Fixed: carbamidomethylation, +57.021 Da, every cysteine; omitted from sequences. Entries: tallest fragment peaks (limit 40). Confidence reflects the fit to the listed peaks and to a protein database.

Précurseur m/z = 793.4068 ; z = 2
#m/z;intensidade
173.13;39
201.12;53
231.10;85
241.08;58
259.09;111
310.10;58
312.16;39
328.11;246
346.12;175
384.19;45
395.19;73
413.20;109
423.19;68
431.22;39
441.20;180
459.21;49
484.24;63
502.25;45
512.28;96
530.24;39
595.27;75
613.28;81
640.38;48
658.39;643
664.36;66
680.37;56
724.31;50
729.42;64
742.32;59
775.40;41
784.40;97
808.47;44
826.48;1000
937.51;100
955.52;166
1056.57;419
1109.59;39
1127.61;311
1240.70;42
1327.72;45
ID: EESLATEPAPGTQKK - 99%
Calculated monoisotopic mass: 1584.7995 Da | Precursor mass error: -0.3 ppm | Intensity explained: 87% | Backbone bonds with an ion: 8 of 14 | Residues the ladder does not order: P10-K15
Annotated peaks: 173.13 [int(SL-CO)], 201.12 [int(SL)], 231.10 [a2], 241.08 [b2-H2O], 259.09 [b2], 328.11 [b3-H2O], 346.12 [b3], 384.19 [int(PGTQ)], 395.19 [int(EPAP)], 441.20 [b4-H2O], 459.21 [b4], 512.28 [int(PGTQK)], 613.28 [b6-H2O], 640.38 [y6-H2O], 658.39 [y6], 664.36 [y13 2+], 729.42 [y7], 742.32 [b7-H2O], 784.40 [p-H2O 2+], 808.47 [y8-H2O], 826.48 [y8], 937.51 [y9-H2O], 955.52 [y9], 1056.57 [y10], 1109.59 [y11-H2O], 1127.61 [y11], 1240.70 [y12], 1327.72 [y13]

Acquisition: Sample details: run type: standard. Fragmented using HCD. Origin: chemical peptide synthesis.